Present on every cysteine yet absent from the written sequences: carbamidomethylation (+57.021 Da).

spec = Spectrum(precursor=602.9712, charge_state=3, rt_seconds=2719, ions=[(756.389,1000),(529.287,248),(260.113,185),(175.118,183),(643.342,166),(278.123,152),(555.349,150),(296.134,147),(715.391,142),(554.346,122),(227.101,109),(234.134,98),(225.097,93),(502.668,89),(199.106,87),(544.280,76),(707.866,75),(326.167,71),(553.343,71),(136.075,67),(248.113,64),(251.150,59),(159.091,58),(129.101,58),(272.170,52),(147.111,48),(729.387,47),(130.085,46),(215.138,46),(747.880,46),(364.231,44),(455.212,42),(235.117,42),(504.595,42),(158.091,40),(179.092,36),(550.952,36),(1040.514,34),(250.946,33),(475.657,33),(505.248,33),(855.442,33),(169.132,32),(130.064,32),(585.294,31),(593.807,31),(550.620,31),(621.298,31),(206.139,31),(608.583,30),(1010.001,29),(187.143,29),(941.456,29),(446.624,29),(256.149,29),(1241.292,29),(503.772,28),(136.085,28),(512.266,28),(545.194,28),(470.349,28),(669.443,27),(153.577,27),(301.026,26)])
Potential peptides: {"ASHPEVEWRPIAQMR": "almost certain"}
Precursor mass error: -4.3 ppm | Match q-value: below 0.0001 | Protein match: Nucleotidyltransferase (NITMOv2_3727, A0A0K2GGZ5) | Protein positions: 61-75 | Observed mass: 1805.892 Da | Order not shown by the fragments: A1-H3, W8-R9, P10-I11, A12-M14
Peak identities:
158.091	y1-NH3
159.091	imm W
175.118	y1
199.106	int(PE-CO)
225.097	int(SH)
227.101	int(PE)
235.117	int(HP)
278.123	b3-H2O
296.134	b3
326.167	int(PEV)
455.212	int(PEVE)
504.595	y12+++
505.248	y4
529.287	y8++
585.294	y9-NH3++
593.807	y9++
621.298	b6
643.342	y10++
707.866	y11++
715.391	y6
747.880	y12-NH3++
756.389	y12++

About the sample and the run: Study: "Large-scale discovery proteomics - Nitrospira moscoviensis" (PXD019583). Sample: Nitrospira moscoviensis. Sample details: run type: fraction series; strain: M-1; genome: NZ_CP011801.1; material: cells; medium: NOB mineral salts medium with nitrite; setting: membrane bioreactor, steady state; extract: soluble protein fraction, high pH reversed-phase fractionated; fraction: high pH fraction 6. For digestion, trypsin was used. Note that the instrument was Q Exactive.